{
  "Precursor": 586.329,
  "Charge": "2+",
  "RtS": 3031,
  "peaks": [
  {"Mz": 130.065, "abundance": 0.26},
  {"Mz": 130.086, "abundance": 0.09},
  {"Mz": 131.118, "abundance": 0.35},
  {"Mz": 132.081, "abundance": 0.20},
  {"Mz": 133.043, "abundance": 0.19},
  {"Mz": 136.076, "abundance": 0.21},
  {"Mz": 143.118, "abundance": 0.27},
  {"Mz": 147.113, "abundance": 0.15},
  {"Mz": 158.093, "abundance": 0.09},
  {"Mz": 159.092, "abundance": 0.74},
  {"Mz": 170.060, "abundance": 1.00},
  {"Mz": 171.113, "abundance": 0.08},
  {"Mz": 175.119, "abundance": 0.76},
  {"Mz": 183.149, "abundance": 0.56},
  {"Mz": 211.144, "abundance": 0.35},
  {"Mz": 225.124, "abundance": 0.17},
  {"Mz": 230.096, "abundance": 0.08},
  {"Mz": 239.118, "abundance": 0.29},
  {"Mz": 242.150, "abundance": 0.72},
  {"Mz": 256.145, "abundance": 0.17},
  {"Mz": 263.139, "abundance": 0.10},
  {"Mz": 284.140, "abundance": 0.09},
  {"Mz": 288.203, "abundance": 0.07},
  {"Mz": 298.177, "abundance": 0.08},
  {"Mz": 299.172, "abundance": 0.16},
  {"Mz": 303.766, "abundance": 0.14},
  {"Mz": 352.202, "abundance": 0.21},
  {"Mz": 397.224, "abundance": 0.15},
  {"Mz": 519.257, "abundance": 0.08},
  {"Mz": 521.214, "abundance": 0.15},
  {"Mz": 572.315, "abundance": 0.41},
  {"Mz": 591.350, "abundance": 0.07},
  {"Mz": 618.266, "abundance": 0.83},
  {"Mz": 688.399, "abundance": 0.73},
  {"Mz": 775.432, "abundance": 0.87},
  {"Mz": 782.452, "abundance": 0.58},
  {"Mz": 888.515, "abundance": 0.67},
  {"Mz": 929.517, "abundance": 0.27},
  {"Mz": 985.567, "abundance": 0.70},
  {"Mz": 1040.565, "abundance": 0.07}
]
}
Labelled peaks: y1-17 (158.093), W immonium (159.092), y1 (175.119), a2 (256.145), b2 (284.140), y2 (288.203), PLS internal (298.177), b3 (397.224), y5 (591.350), y6 (688.399), y7 (775.432), y8 (888.515), y9 (985.567)
Peptide matches:
- WPLSPTTTLR [99%]
PTMs: none | Calculated mass: 1170.6397 Da | Share of listed intensity explained: 39% | Cleavages seen: 7 of 9 | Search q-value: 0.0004

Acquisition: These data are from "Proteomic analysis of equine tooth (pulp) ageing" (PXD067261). Organism(s): Equus caballus. Conditions of this sample: material: dental pulp of cheek tooth; extract: guanidine hydrochloride extract. The digest was prepared with trypsin. Acquisition instrument: Q Exactive HF.